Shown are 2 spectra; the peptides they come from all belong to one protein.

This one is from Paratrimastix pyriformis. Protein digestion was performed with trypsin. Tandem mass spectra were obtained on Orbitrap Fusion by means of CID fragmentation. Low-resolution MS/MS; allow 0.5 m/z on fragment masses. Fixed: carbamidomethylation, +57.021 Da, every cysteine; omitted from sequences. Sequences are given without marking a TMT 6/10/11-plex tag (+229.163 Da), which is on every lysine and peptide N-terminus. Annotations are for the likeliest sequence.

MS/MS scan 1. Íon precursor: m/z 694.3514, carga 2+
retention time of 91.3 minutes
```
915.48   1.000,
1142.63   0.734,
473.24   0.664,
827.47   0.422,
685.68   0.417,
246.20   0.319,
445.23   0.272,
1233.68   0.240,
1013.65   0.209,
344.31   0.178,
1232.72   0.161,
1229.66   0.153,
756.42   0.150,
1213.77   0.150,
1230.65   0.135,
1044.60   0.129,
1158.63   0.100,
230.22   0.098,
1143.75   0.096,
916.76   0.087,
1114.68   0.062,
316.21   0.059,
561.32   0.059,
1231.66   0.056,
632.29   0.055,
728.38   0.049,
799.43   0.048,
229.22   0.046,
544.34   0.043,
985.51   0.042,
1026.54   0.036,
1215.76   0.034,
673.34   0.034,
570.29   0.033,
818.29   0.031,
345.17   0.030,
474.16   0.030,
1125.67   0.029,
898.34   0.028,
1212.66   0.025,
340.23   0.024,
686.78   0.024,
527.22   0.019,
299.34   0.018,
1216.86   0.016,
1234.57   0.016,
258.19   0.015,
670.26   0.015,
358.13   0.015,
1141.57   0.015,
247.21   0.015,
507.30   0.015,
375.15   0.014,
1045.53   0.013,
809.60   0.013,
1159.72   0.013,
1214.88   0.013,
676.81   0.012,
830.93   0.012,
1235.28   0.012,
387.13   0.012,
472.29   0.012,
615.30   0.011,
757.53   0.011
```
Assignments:
* 246.20 = y2 +AR
* 561.32 = y4 +WE
* 632.29 = y5 +A
* 818.29 = y6 +W
* 915.48 = y7 +P
* 1044.60 = y8 +E
* 344.31 = b1 +N
* 473.24 = b2 +E
* 570.29 = b3 +P
* 756.42 = b4 +W
* 827.47 = b5 +A
* 1013.65 = b6 +W
* 1142.63 = b7 +E
* 1213.77 = b8 +A
* 229.22 = y2-NH3
* 544.34 = y4-NH3
* 1026.54 = y8-H2O
* 1125.67 = b7-NH3
* 316.21 = a1
* 445.23 = a2
* 728.38 = a4
* 799.43 = a5
* 985.51 = a6
* 1114.68 = a7
* 685.68 = parent-H2O++
* 474.16 = b2 13C
* 757.53 = b4 13C
* 1045.53 = y8 13C
* 1143.75 = b7 13C
* 1214.88 = b8 13C
Proposed sequence: NEPWAWEAR
Reliability: secure
Competing matches: nothing close

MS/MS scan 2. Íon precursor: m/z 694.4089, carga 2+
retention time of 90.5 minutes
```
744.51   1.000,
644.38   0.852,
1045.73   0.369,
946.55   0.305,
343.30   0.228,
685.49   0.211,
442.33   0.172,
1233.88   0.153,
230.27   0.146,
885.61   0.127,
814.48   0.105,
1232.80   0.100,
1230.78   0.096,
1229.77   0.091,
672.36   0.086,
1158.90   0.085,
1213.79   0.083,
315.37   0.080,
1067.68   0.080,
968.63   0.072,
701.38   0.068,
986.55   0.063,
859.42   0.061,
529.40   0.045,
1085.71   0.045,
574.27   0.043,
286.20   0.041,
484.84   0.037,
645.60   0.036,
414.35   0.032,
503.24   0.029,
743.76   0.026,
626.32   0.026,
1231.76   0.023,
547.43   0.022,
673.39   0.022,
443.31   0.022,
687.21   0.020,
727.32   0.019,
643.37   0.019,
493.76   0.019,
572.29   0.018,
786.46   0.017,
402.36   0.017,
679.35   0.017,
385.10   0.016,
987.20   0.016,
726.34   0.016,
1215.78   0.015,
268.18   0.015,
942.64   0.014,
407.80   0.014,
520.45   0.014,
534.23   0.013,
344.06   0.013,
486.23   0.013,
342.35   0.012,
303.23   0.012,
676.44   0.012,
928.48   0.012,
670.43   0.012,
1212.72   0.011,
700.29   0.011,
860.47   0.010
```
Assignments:
* 303.23 = y2 +QR
* 503.24 = y4 +TV
* 574.27 = y5 +A
* 744.51 = y7 +GL
* 859.42 = y8 +D
* 946.55 = y9 +S
* 1045.73 = y10 +V
* 343.30 = b1 +L
* 442.33 = b2 +V
* 529.40 = b3 +S
* 644.38 = b4 +D
* 701.38 = b5 +G
* 814.48 = b6 +L
* 885.61 = b7 +A
* 986.55 = b8 +T
* 1085.71 = b9 +V
* 1213.79 = b10 +Q
* 286.20 = y2-NH3
* 626.32 = b4-H2O
* 968.63 = b8-H2O
* 1067.68 = b9-H2O
* 315.37 = a1
* 414.35 = a2
* 685.49 = parent-H2O++
* 443.31 = b2 13C
* 860.47 = y8 13C
Proposed sequence: LVSDGLATVQR
Reliability: secure
Competing matches: nothing close

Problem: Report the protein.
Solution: Ribonuclease TUDOR 1 (PAPYR_394, A0ABQ8UVL2).

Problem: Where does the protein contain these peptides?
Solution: NEPWAWEAR (361-369), LVSDGLATVQR (431-441).

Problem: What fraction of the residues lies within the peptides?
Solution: 2% of the protein: 20 of 917 residues.